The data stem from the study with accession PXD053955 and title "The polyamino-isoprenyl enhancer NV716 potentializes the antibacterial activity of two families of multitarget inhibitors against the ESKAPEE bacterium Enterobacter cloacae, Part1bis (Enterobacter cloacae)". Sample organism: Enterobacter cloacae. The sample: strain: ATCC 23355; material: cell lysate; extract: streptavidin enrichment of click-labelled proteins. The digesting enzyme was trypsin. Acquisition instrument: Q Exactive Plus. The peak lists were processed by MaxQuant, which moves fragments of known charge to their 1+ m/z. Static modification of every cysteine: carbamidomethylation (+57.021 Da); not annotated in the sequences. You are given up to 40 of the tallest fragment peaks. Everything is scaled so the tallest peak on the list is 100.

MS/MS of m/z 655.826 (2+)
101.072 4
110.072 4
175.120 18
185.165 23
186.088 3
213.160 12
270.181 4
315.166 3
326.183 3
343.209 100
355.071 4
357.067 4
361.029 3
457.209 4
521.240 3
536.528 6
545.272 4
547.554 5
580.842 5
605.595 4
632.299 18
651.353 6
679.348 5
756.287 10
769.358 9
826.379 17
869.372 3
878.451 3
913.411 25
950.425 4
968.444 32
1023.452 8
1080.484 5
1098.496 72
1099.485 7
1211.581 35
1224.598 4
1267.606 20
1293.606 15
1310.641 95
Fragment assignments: imm Q 101.07, imm H 110.07, y1 175.12, a2 185.17, int GQ 186.09, b2 213.16, b3 270.18, y3-NH3 326.18, y3 343.21, y9++ 457.21, y10++ 521.24, y5 545.27, y6 632.30, a7 651.35, b7 679.35, y7 769.36, y8 826.38, y9 913.41, b10-H2O 950.43, b10 968.44, y10-H2O 1023.45, y11-H2O 1080.48, y11 1098.50, y12 1211.58, precursor 1310.64
Putative peptide: VLGQSGHSSDPAR (99%)
Chemical formula: C53H87N19O20; Monoisotopic mass: 1309.6375 Da; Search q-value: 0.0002; Taxon: Enterobacter cloacae; Neutral mass: 1309.637 Da; Order taken from the database: S9-D10, P11-A12